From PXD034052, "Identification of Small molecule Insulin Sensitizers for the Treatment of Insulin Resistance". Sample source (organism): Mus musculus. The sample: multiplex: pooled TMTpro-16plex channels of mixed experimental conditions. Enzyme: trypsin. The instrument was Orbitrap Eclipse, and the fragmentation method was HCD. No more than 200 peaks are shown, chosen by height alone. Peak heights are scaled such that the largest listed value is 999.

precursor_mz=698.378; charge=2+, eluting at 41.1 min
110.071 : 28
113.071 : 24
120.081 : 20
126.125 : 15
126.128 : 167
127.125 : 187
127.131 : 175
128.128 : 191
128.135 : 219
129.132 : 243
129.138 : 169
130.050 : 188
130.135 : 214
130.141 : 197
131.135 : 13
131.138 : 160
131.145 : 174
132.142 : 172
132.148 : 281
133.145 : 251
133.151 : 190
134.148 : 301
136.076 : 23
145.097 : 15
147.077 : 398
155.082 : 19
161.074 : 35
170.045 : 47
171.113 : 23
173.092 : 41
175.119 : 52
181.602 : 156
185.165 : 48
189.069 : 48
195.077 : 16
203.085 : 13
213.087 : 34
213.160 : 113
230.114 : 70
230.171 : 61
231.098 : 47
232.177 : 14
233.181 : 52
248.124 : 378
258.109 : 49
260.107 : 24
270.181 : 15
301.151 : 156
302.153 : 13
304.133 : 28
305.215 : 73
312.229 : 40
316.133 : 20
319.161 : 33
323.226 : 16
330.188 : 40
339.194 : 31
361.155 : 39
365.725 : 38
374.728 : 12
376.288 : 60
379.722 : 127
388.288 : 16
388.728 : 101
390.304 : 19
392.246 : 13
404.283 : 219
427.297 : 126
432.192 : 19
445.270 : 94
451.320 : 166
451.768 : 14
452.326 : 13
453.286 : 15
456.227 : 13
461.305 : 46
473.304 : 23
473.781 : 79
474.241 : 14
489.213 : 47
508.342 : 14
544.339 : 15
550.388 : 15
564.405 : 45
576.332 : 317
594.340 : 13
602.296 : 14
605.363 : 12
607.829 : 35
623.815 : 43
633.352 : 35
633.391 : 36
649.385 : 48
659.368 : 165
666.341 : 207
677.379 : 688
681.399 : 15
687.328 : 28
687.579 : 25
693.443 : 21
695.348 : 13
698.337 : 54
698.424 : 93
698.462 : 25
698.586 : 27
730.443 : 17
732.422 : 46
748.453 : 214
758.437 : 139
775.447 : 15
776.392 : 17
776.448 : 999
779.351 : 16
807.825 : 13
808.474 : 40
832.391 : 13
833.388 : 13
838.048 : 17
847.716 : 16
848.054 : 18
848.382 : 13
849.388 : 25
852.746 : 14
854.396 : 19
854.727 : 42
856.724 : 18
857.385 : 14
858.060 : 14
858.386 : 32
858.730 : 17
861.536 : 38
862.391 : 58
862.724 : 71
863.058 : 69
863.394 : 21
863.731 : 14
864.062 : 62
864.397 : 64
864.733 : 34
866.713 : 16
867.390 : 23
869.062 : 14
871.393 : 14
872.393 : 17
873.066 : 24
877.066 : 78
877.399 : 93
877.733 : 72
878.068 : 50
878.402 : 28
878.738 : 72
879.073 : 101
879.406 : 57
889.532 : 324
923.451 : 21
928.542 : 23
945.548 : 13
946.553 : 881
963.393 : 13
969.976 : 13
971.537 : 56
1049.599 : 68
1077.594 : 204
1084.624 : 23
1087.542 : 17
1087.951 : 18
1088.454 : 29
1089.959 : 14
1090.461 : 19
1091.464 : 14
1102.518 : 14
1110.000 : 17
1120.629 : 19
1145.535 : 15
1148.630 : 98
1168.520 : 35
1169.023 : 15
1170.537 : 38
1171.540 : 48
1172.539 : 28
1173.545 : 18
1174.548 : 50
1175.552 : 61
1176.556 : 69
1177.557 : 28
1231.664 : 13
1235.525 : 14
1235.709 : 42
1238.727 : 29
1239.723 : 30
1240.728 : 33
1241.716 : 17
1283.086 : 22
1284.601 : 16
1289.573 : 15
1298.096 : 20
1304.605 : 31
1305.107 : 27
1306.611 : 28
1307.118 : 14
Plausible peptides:
1. [+304.2071]-VGDTVLGMATQ (prob. 0.99)
Modified residues: a TMTpro tag on the N-terminus | Calculated monoisotopic mass: 1394.7400 Da | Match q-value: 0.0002 | Observed mass: 1394.741 Da | Order taken from the database: none
Peak labels:
776.448 → b5
946.553 → b7
677.379 → b4
147.077 → y1
248.124 → y2
889.532 → b6
576.332 → b3
134.148 → reporter
132.148 → reporter
133.145 → reporter
129.132 → reporter
404.283 → b1
128.135 → reporter
130.135 → reporter
748.453 → a5
1077.594 → b8
130.141 → reporter
128.128 → reporter
133.151 → reporter
127.125 → reporter
127.131 → reporter
131.145 → reporter
132.142 → reporter
129.138 → reporter
126.128 → reporter
659.368 → b4-H2O
131.138 → reporter
301.151 → y3-H2O
758.437 → b5-H2O
213.160 → internal VL
1148.630 → b9
305.215 → cleaved tag
230.114 → y2-H2O
1049.599 → a8
376.288 → a1
185.165 → internal VL-CO
649.385 → a4
189.069 → internal GM
489.213 → y5-H2O
231.098 → y2-NH3
461.305 → b2
173.092 → internal AT
361.155 → internal GMAT
861.536 → a6
161.074 → internal GM-CO
319.161 → y3
304.133 → internal MAT
260.107 → internal GMA
928.542 → b7-H2O
171.113 → internal LG
432.192 → y4-H2O
155.082 → internal AT-H2O
1120.629 → a9
270.181 → internal VLG
126.125 → reporter
145.097 → internal AT-CO
602.296 → y6-H2O
203.085 → internal MA
302.153 → internal LGM
1231.664 → b10-H2O
131.135 → reporter